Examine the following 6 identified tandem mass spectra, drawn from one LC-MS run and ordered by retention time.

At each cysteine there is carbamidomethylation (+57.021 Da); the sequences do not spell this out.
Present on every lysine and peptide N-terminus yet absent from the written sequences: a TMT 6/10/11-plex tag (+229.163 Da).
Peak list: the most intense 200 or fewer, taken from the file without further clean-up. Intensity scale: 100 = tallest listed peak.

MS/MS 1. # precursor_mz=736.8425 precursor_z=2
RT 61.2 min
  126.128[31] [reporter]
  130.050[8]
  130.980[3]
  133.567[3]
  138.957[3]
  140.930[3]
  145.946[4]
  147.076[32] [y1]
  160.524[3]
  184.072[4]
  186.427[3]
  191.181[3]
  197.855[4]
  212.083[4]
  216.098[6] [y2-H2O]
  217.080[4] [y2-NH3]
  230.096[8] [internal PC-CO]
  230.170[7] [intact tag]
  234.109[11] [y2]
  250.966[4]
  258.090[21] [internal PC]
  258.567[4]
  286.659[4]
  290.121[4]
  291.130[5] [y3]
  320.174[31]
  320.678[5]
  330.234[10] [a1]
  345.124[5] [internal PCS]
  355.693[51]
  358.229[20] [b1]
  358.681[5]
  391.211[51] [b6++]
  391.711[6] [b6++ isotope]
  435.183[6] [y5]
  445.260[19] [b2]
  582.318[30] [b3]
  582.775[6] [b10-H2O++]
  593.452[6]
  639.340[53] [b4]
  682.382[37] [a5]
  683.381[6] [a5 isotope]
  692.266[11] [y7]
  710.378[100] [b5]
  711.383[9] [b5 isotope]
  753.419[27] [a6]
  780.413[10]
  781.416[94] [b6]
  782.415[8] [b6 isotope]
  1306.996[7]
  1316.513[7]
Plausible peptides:
1) QSHGAAPCSGGSQ (0.99)

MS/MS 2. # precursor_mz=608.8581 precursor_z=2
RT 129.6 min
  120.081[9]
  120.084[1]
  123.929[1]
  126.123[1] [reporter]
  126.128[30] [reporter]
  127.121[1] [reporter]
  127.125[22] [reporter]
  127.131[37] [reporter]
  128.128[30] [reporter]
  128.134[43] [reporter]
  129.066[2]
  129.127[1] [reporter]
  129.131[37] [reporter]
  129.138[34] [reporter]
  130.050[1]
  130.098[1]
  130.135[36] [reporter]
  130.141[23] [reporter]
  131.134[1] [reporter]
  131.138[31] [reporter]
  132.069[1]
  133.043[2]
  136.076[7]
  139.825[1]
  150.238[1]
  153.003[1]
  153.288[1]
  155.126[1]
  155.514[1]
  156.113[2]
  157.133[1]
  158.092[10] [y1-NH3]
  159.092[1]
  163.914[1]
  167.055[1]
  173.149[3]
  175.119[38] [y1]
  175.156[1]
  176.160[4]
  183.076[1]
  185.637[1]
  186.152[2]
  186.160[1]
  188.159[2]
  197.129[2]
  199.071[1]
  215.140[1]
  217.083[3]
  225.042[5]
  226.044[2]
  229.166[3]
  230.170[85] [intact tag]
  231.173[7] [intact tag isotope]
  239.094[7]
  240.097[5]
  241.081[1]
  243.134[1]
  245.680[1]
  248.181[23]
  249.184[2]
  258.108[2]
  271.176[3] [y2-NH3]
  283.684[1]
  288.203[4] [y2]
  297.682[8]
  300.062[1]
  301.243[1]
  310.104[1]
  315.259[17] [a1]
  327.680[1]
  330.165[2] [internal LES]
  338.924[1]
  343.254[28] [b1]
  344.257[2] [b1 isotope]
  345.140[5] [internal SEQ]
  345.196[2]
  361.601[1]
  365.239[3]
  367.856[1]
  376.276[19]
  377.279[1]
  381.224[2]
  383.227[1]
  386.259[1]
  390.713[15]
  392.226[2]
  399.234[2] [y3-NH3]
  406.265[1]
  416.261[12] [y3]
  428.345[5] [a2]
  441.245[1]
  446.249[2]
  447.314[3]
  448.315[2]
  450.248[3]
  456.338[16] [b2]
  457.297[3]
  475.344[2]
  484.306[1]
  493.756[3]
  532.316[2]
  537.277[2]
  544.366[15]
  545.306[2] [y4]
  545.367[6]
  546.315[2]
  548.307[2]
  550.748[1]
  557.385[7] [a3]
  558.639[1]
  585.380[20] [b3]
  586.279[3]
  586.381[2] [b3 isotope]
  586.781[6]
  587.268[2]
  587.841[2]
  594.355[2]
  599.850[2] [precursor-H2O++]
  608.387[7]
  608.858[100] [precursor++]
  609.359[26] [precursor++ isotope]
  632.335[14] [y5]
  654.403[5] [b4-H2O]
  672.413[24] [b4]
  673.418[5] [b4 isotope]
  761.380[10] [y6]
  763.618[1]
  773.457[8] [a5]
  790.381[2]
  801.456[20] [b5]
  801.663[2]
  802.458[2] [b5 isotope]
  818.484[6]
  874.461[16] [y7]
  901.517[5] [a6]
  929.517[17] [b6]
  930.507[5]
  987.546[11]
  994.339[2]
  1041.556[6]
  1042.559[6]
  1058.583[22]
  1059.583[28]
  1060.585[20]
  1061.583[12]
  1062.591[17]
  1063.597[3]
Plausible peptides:
1) LLESEQLR (0.99)
Protein match: MAP kinase-activating death domain protein (MADD, Q8WXG6); Species: Homo sapiens

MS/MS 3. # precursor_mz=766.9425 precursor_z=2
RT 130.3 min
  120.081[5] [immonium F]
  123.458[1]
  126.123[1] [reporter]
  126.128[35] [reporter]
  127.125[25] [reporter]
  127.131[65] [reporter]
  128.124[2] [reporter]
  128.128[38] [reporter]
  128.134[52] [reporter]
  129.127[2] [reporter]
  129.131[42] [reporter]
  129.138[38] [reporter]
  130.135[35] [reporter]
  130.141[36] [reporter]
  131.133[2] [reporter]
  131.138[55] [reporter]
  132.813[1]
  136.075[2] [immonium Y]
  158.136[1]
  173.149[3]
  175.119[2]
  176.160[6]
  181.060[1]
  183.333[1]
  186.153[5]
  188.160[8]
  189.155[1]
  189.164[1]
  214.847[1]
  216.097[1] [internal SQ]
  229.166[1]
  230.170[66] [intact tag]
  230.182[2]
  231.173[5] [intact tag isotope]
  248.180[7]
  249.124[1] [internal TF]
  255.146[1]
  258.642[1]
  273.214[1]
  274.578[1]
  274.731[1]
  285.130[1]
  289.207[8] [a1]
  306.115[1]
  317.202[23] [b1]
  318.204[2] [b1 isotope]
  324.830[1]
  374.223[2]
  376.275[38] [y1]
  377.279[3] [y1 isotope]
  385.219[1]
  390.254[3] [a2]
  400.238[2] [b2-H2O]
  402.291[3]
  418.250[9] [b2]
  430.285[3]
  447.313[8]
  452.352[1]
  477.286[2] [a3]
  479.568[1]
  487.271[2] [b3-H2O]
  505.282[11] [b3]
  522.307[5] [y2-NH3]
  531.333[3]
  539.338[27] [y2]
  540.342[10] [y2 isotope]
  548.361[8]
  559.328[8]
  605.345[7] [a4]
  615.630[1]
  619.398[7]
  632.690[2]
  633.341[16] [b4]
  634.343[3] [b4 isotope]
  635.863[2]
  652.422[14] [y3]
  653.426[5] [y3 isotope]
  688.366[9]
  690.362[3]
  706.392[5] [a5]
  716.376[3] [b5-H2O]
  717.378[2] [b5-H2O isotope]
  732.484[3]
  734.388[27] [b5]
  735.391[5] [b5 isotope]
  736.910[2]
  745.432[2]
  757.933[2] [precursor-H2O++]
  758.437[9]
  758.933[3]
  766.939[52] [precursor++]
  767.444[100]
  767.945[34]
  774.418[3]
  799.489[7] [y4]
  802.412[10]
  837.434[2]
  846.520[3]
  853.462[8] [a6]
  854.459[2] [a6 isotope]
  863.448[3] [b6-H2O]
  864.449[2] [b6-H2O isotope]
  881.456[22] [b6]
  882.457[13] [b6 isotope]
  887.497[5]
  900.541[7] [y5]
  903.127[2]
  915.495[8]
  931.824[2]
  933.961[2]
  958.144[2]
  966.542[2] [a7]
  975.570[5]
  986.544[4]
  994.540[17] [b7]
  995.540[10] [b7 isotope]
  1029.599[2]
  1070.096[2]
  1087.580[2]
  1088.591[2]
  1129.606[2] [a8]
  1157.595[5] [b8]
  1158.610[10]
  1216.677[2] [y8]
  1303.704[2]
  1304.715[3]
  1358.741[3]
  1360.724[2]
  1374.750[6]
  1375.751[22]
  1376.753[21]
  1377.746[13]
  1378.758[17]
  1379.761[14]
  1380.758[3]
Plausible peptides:
1) STSQTFIYK (0.99)
Protein match: Lysine-specific histone demethylase 1A (KDM1A, O60341); Species: Homo sapiens

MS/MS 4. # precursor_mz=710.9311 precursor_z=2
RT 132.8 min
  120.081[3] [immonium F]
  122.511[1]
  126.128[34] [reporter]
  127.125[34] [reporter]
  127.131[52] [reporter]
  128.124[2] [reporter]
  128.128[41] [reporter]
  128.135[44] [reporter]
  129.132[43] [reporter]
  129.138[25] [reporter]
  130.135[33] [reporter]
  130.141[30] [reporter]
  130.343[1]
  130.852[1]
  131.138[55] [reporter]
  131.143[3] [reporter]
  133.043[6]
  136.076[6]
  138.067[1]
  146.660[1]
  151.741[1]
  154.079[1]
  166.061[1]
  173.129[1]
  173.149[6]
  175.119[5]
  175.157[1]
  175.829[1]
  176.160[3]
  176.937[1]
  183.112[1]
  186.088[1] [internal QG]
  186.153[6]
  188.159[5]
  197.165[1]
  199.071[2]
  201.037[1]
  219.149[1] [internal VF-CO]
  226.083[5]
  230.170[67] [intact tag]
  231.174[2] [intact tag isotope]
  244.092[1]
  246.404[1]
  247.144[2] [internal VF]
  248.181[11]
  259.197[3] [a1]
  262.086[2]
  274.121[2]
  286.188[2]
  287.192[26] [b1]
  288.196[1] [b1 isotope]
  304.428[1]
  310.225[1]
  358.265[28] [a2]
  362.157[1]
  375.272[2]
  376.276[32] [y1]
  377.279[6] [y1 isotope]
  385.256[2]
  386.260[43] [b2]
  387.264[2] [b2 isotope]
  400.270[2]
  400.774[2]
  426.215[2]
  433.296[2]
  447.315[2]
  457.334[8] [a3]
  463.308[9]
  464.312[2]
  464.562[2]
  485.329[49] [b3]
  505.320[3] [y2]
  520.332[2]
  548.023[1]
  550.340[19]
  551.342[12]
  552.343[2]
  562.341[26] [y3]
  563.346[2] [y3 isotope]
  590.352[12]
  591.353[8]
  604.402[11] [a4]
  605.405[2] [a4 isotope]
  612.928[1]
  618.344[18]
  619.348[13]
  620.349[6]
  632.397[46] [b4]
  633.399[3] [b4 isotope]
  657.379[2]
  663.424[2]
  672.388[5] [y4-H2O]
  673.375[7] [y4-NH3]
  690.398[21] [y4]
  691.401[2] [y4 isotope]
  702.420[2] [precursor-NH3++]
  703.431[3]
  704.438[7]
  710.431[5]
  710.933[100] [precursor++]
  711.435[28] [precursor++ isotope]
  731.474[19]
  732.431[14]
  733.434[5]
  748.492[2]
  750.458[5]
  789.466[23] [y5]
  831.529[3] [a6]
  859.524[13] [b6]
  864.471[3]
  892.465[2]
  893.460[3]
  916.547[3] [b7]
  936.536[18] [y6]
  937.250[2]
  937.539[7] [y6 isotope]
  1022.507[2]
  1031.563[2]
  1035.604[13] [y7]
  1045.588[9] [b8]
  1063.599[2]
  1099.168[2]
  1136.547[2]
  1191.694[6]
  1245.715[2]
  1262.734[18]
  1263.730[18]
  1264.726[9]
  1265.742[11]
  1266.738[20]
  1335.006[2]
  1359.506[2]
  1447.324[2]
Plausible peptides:
1) GVVFVQGEK (0.99)
Protein match: Tuftelin-interacting protein 11 (TFIP11, Q9UBB9); Species: Homo sapiens

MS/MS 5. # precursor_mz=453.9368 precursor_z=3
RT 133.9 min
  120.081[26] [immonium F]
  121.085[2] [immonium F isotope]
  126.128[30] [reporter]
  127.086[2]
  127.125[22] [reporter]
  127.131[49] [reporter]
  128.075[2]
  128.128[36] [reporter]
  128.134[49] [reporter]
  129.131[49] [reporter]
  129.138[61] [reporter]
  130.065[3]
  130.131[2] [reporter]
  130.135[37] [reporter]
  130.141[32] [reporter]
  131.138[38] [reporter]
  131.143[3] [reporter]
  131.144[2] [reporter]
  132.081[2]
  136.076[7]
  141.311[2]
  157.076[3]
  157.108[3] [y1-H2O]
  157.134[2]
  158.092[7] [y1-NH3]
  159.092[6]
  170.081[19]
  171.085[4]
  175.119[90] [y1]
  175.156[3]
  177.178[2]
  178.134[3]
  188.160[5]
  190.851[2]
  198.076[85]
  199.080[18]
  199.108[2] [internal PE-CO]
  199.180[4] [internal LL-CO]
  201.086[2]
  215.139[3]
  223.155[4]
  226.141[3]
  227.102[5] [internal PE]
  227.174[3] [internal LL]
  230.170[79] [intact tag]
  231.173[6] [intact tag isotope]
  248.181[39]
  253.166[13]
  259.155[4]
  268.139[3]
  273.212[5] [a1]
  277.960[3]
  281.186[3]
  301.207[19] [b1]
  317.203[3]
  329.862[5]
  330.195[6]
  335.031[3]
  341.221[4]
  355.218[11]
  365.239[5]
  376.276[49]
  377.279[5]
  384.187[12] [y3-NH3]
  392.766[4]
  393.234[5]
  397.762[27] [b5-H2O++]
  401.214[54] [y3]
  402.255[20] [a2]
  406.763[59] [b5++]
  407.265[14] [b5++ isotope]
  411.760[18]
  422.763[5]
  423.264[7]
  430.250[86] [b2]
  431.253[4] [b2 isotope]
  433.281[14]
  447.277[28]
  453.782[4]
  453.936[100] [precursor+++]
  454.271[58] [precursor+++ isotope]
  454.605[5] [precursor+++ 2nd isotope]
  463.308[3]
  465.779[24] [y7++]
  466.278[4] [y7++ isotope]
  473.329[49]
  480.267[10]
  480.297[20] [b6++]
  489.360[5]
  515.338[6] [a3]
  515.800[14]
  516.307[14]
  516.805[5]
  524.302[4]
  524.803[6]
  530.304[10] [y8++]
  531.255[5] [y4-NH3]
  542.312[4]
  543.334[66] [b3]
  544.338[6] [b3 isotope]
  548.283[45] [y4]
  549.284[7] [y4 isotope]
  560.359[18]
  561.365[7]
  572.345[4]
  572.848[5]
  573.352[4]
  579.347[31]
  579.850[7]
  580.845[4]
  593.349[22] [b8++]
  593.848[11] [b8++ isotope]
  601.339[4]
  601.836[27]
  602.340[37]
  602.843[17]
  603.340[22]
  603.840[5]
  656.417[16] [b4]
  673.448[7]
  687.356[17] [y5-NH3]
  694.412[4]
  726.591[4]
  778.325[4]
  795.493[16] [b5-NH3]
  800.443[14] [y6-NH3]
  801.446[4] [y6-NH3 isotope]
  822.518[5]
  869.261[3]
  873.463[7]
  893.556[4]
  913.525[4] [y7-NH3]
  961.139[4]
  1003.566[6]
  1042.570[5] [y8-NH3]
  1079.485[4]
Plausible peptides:
1) AELLRFPER (0.99)
Protein match: Thymidylate kinase (DTYMK, P23919); Species: Homo sapiens

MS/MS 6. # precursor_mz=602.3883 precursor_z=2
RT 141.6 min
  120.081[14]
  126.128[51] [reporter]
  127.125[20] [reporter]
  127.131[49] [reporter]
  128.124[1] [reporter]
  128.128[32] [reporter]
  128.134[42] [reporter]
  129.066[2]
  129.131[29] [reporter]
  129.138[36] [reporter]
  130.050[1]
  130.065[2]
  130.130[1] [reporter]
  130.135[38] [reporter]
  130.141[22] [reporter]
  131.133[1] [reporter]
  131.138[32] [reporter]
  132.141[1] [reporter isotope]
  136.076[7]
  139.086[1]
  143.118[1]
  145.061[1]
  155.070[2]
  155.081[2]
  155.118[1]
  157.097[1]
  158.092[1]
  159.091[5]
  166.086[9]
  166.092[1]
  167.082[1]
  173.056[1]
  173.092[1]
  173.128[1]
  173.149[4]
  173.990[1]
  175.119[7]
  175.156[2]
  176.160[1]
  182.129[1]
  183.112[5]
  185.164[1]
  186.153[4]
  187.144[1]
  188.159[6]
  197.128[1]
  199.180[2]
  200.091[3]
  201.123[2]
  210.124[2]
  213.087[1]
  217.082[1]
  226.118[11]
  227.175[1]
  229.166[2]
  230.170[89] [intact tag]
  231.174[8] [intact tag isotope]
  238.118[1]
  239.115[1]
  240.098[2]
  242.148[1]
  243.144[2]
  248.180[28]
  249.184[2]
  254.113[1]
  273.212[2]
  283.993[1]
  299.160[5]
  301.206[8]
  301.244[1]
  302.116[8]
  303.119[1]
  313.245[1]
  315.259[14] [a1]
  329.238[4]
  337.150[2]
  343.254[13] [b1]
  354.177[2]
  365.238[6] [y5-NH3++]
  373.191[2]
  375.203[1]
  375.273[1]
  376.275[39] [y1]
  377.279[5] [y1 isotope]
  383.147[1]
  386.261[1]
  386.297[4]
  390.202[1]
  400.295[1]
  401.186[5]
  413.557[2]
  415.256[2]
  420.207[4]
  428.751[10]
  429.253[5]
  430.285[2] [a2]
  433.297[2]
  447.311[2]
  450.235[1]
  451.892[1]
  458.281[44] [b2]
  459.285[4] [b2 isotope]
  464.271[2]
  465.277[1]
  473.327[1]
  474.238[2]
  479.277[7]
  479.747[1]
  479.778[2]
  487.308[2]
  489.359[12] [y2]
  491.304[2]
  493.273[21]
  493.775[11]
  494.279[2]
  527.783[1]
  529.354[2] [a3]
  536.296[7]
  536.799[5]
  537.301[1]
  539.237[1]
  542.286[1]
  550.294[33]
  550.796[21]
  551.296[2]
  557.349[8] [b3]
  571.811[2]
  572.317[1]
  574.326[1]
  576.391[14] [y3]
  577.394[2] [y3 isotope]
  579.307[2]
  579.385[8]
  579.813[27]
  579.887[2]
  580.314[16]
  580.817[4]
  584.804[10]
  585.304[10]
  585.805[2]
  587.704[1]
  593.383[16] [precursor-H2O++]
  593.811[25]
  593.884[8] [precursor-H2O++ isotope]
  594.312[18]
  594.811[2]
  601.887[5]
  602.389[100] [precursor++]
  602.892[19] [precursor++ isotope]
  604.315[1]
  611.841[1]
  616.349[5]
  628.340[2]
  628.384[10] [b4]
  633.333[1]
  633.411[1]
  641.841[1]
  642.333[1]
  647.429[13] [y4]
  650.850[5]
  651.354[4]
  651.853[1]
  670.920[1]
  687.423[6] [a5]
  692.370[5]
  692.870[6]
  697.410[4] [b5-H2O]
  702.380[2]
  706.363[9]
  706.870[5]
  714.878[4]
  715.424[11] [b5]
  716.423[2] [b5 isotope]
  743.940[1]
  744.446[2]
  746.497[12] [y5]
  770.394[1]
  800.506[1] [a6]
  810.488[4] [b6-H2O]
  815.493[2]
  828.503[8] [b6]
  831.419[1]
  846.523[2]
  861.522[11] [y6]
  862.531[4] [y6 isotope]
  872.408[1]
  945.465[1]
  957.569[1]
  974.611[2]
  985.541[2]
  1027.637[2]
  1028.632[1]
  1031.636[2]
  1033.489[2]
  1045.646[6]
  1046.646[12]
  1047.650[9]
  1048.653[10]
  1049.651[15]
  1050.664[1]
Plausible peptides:
1) IDVASIK (0.99)
Protein match: KRR1 small subunit processome component homolog (KRR1, Q13601); Species: Homo sapiens

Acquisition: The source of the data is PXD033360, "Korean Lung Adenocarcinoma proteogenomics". The sample was sourced from Homo sapiens. Conditions of this sample: material: lung tissue; clinical group: never-smoker lung adenocarcinoma without EGFR or ALK alteration; extract: tryptic peptides, high-pH reversed-phase fraction, global proteome; fraction: 12. Proteolytic enzyme: trypsin. The instrument was Q Exactive, and the fragmentation method was HCD.